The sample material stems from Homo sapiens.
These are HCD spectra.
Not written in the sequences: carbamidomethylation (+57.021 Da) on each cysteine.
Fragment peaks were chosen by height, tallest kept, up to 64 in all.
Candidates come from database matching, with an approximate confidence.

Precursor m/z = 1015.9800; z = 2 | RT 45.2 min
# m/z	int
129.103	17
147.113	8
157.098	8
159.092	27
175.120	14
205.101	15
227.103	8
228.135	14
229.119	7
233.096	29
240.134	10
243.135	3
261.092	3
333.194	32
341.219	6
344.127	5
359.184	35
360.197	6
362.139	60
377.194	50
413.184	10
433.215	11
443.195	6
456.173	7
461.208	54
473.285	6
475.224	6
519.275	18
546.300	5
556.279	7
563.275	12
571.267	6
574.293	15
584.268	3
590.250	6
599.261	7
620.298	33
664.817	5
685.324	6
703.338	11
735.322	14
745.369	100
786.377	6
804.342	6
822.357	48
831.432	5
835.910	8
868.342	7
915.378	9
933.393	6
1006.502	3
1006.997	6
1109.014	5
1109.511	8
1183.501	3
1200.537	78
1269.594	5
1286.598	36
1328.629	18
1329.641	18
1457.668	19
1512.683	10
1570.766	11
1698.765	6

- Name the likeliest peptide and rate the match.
  TMEVIEKPENDPEWWK
Confidence: confident, 99%
Close rivals: nothing close

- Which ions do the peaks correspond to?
  y1-18 = 129.103, y1 = 147.113, imm W = 159.092, a2 = 205.101, internal PE = 227.103, internal EV = 229.119, b2 = 233.096, internal IE = 243.135, internal ME = 261.092, y2 = 333.194, b3-18 = 344.127, b3 = 362.139, internal PEW = 413.184, a4 = 433.215, b4-18 = 443.195, internal PEND = 456.173, b4 = 461.208, y3 = 519.275, a5 = 546.300, b5-18 = 556.279, b5 = 574.293, internal PEWW = 599.261, y10^2+ = 664.817, b6-18 = 685.324, b6 = 703.338, y5 = 745.369, b7 = 831.432, y9-17 = 1183.501, y9 = 1200.537, b11 = 1286.598, y10 = 1328.629, y10 13C = 1329.641, y11 = 1457.668, b13 = 1512.683, y12 = 1570.766, b14 = 1698.765

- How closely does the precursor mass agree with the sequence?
  By calculation the m/z is 1015.9800, which means an error of 0.0 ppm.

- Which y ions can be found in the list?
  y1, y2, y3, y5, y9, y10, y11 and y12.

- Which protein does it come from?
  Cytoplasmic protein NCK2 (NCK2, O43639), residues 221 to 236.